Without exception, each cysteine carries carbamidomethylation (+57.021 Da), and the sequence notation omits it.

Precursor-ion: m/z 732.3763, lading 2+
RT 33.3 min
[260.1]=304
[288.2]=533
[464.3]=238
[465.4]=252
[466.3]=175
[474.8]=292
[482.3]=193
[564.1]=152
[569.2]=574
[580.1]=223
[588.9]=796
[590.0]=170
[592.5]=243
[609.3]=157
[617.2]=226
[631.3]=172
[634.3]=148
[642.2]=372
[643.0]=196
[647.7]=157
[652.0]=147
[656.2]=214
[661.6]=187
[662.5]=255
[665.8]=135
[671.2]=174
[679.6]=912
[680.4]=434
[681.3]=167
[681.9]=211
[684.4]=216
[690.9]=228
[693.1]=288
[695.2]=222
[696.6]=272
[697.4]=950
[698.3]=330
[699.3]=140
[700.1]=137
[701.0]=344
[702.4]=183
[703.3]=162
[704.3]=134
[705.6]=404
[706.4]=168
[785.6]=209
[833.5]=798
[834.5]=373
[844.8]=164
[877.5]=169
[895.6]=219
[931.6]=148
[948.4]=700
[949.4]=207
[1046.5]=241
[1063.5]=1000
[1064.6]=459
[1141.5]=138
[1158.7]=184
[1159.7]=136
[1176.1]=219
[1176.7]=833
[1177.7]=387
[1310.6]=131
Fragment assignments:
- 482.3: y4
- 569.2: y5 +S
- 697.4: y6 +Q
- 833.5: y7 +K[+8.0142]
- 948.4: y8 +D
- 474.8: y8^2
- 1063.5: y9 +D
- 1176.7: y10 +L
- 588.9: y10^2
- 681.9: y11^2 +W
- 288.2: b2 +TW
- 631.3: b5 +LDD
- 895.6: b7 +K[+8.0142]Q
- 464.3: y4-H2O
- 680.4: y6-NH3
- 1046.5: y9-NH3
- 877.5: b7-H2O
- 260.1: a2
- 681.3: y6-NH3+i
- 698.3: y6+i
- 834.5: y7+i
- 949.4: y8+i
- 1064.6: y9+i
- 1177.7: y10+i
Proposed peptides:
  TWLDDK[+8.0142]QSQQAK[+8.0142] | firm, 99%
PTMs: a heavy SILAC label on K6 and a heavy SILAC label on K12
Calculated monoisotopic mass: 1462.7387 Da
Error: -0.4 ppm
Matched intensity: 55%
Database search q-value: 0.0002
Measured neutral mass: 1462.738 Da

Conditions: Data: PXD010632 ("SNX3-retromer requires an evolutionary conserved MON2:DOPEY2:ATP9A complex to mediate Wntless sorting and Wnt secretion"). The biological material was derived from Homo sapiens. The sample: strain: RPE-1; material: cell lysate; extract: GFP nanotrap immunoprecipitation; silac channels: GFP (light), GFP-SNX3 (medium), GFP-SNX12 (heavy). Protease: trypsin. Instrument: LTQ Orbitrap Velos, CID. Low-resolution MS/MS; allow 0.5 m/z on fragment masses.